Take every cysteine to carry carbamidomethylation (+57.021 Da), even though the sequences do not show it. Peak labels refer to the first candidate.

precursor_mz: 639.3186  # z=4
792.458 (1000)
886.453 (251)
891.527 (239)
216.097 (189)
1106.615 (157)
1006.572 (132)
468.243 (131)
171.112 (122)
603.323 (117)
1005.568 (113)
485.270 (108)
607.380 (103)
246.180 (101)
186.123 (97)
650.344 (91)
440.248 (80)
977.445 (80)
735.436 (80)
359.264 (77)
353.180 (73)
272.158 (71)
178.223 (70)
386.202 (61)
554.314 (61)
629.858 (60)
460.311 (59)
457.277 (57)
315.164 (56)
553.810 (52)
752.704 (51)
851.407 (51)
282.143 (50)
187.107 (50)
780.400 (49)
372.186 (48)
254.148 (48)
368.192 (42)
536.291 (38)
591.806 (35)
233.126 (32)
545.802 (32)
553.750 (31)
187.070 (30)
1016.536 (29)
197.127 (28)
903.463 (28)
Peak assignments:
603.323	y5
886.453	y7
536.291	y9²⁺
650.344	y11²⁺
780.400	y13²⁺
187.070	b2
591.806	y10-H2O²⁺
282.143	b3-H2O
353.180	b4-H2O
977.445	b9-H2O
272.158	a3
Candidates: {"EGLALVHCDPYVEGKPWPYAPR": 0.90}
Calculated monoisotopic mass: 2553.2475 Da | Precursor mass error: -0.8 ppm | Intensity explained: 19%
Likely co-fragmented peptide: GITNVGQFTLVK (2+), giving b2 171.112, y2 246.180, y3 359.264, b4 386.202, y4 460.311, b5 485.270, y5 607.380, y6 735.436, y7 792.458, y8 891.527, y9 1005.568, y10 1106.615

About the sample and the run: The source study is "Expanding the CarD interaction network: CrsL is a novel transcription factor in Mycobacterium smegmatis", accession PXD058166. Source organism: Mycolicibacterium smegmatis. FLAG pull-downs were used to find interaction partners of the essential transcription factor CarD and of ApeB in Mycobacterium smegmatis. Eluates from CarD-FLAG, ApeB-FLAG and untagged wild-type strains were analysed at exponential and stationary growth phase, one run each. Digestion was done with trypsin. These are HCD spectra acquired on Orbitrap Fusion Lumos.